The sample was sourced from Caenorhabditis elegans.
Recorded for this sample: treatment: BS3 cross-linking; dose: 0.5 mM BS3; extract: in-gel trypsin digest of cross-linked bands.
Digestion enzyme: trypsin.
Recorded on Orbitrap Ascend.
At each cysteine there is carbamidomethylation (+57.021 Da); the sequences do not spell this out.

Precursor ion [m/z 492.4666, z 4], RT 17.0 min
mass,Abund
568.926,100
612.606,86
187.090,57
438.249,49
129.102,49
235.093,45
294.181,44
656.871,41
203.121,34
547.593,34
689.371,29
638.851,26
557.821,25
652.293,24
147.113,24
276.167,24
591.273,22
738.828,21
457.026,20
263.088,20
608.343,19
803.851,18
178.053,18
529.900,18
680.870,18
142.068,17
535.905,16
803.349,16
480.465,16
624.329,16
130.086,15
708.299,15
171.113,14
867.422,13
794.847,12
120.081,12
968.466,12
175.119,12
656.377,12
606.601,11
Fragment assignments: 147.113 = y1 +K, 294.181 = y2 +F, 652.293 = y5 +NDE, 867.422 = y7 +SK, 968.466 = y8 +T, 738.828 = y12²⁺, 803.349 = y13²⁺ +E, 535.905 = y13³⁺, 568.926 = y14³⁺ +V, 612.606 = y15³⁺ +M, 263.088 = b2 +MM, 129.102 = y1-H2O, 130.086 = y1-NH3, 235.093 = a2, 120.081 = immonium F, 803.851 = y13²⁺ isotope
Candidates:
  MMVEHM(ox)HSTSKNDEFK 98%
Modifications: oxidation on M6
Monoisotopic mass: 1965.8383 Da
Mass error: -0.5 ppm
Intensity explained: 48%
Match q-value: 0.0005
Protein: Condensin complex subunit 1 (dpy-28, Q9U2M1)
Precursor neutral mass: 1965.837 Da
Order not shown by the fragments: H5-S8, S10-K11, N12-E14